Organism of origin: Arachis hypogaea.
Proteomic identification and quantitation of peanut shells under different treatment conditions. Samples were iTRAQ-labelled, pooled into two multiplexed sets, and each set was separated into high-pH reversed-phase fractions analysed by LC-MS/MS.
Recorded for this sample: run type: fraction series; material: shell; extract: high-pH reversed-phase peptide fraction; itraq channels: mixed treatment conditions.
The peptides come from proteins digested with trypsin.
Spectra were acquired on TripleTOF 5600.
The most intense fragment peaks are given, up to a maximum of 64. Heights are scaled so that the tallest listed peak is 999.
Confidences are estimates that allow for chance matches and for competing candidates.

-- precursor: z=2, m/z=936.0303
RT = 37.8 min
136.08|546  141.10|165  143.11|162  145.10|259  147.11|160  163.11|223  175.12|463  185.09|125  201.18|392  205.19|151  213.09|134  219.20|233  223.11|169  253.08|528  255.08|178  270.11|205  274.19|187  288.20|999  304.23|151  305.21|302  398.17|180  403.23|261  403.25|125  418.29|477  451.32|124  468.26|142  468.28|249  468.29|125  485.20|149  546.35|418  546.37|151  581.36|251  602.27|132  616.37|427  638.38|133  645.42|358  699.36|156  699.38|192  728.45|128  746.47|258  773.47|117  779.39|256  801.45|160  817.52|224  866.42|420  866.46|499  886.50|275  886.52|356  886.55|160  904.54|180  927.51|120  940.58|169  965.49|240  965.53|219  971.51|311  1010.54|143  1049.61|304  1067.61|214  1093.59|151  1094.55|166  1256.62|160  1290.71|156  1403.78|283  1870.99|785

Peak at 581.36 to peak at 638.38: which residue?
The spacing of 57.02 matches glycine (G), whose residue mass is 57.02.

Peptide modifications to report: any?
Yes. What should be reported: an iTRAQ 8-plex tag on the N-terminus.

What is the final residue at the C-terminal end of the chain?
R, arginine.

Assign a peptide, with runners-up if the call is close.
{"(+304.21)-YLGYVPALTADEVR": "99%"}

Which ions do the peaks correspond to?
{"imm. Y": 136.08, "y1": 175.12, "y9": 971.51, "y13": 1403.78, "y3": 403.23, "b2": 581.36, "b1": 468.28, "y2": 274.19, "b4": 801.45, "b3": 638.38, "p-17(2+)": 927.51}

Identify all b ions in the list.
b1, b2, b3 and b4.

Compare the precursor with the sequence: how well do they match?
+16.9 ppm, based on a calculated m/z of 936.0144.

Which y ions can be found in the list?
y1, y2, y3, y9 and y13.

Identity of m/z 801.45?
m/z 801.45 is assigned as b4, that is, the first 4 residues (YLGY), charge 1+.